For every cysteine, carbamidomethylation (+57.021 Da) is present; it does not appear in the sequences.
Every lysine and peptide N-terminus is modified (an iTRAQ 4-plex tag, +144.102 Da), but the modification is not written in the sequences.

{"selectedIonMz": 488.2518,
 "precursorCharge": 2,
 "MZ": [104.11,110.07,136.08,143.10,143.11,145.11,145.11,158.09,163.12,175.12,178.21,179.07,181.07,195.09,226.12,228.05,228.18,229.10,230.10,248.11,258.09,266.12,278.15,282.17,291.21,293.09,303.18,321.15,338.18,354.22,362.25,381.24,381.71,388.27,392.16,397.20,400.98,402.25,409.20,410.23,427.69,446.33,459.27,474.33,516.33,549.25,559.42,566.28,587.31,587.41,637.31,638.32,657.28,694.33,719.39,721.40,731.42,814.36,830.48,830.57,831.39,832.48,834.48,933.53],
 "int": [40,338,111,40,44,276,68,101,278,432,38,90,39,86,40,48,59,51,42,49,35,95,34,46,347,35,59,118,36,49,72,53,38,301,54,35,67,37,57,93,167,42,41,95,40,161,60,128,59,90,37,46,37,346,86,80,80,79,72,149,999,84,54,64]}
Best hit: HGAPMYR, probability 98%
PTMs: only the fixed ones; Monoisotopic mass: 974.4878 Da; Precursor error: +1.3 ppm; Cleavages seen: 5 of 6; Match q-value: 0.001; Protein: Adenosine 3'-phospho 5'-phosphosulfate transporter 1 (Slc35b2, Q91ZN5); Residues: 179-185; Organism: Mus musculus
Interpreted peaks: y1+ at 175.12, y6+ at 694.33, imm. H at 110.07, tag ion at 145.11, y4-NH3+ at 549.25, y4+ at 566.28, y2-NH3+ at 321.15, imm. Y at 136.08, y1-NH3+ at 158.09, b3+ at 410.23, PMY internal at 392.16, b1+ at 282.17, b5+ at 638.32, GAP internal at 226.12, y5+ at 637.31, y2+ at 338.18

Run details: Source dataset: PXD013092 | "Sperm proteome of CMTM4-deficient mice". The specimen is from Mus musculus. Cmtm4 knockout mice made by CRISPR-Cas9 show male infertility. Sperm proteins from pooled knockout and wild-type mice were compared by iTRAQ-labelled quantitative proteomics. Experimental condition: material: sperm; itraq mix: Cmtm4 knockout and wild type. The proteins were cleaved with trypsin. These spectra were measured on Q Exactive.